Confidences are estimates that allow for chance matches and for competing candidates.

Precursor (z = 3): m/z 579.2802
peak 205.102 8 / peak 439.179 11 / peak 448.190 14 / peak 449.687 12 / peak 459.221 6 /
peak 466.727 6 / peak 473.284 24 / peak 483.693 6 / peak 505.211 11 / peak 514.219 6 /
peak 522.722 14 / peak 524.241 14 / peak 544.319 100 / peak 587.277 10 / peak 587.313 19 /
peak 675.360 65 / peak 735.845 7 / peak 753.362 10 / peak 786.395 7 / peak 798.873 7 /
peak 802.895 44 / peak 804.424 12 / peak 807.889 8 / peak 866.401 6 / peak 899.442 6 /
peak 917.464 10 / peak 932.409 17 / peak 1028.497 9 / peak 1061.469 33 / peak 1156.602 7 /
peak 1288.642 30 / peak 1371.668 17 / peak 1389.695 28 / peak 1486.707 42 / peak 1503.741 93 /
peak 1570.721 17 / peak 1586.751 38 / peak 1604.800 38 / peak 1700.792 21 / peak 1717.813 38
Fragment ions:
473.284 y4
544.319 y5 +A
675.360 y6 +M
917.464 y8 +NQ
587.313 y10++ +KQ
1288.642 y11 +D
1389.695 y12 +T
1503.741 y13 +N
1604.800 y14 +T
802.895 y14++
448.190 b4
1061.469 b9
786.395 y7-NH3
1028.497 y9-NH3
1156.602 y10-NH3
1371.668 y12-H2O
1486.707 y13-NH3
522.722 b9-NH3++
205.102 a2
459.221 internal NTDK
First choice: MTNTDKQNQMANAIR
Reliability: 99%
Close rivals: none
Molecular formula: C68H118N24O25S2
Monoisotopic mass: 1734.8141 Da
Intensity explained: 70%
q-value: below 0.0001
Source protein: Transketolase (tkt, Q57BF3)
Position in protein: 1-15
Taxon: Brucella abortus
Precursor neutral mass: 1734.819 Da
Residues whose order the peaks leave open: K6-Q7, N8-Q9, N12-R15

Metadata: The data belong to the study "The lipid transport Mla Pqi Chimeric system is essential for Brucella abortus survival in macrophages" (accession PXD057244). Sample: Brucella abortus. Sample details: material: cell lysate; extract: Strep-tag affinity pull-down of MpcA (MagStrep XT beads). The proteins underwent trypsin digestion. Recorded on timsTOF Pro.